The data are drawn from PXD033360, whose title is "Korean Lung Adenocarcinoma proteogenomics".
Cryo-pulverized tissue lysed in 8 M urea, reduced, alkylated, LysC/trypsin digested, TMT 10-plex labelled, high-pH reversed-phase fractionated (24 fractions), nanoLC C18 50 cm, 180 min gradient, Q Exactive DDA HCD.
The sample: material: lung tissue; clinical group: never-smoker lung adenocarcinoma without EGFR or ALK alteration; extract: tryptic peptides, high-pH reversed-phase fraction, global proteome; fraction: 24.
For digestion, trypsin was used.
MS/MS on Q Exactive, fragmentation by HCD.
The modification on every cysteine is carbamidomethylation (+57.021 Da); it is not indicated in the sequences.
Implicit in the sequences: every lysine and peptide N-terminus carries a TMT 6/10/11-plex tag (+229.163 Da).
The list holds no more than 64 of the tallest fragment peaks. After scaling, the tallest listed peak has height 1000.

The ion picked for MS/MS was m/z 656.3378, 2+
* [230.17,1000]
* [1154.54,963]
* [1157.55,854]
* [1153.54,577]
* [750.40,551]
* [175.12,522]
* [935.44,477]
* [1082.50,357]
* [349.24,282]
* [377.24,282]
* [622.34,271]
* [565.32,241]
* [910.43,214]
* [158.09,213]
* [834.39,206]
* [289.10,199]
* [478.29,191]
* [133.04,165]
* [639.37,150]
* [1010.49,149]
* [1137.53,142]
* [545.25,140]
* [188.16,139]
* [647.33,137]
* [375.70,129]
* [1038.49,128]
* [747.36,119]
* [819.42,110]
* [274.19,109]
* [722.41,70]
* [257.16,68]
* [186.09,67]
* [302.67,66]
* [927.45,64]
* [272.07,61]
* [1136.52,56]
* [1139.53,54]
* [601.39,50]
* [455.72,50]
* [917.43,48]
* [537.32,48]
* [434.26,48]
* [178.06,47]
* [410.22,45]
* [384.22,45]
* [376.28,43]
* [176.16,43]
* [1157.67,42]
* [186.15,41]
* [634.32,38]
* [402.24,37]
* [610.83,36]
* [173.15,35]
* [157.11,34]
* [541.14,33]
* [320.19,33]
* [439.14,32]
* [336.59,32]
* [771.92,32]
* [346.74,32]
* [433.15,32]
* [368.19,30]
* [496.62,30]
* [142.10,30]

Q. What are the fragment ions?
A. y1 +R at 175.12 | y2 +V at 274.19 | y3 +Q at 402.24 | y6 +GQC at 747.36 | y7 +S at 834.39 | y8 +T at 935.44 | b1 +F at 377.24 | b2 +T at 478.29 | b3 +S at 565.32 | b4 +G at 622.34 | b5 +Q at 750.40 | b6 +C at 910.43 | b7 +Q at 1038.49 | y1-H2O at 157.11 | y1-NH3 at 158.09 | y2-NH3 at 257.16 | y4-NH3 at 545.25 | y8-H2O at 917.43 | a1 at 349.24 | a3 at 537.32 | a5 at 722.41 | a7 at 1010.49 | p-H2O^2+ at 647.33 | int GQ at 186.09 | int QC at 289.10 | int SGQC at 433.15 | C(cam) immonium at 133.04 | intact tag at 230.17

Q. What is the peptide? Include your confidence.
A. FTSGQCQVR
Posterior probability: 0.99
Other contenders: none

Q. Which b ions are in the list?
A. b1, b2, b3, b4, b5, b6 and b7.

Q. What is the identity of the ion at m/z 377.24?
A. The peak at m/z 377.24 comes from b1, that is, the first residue (F), charge 1+.

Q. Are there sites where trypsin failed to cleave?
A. No missed cleavages.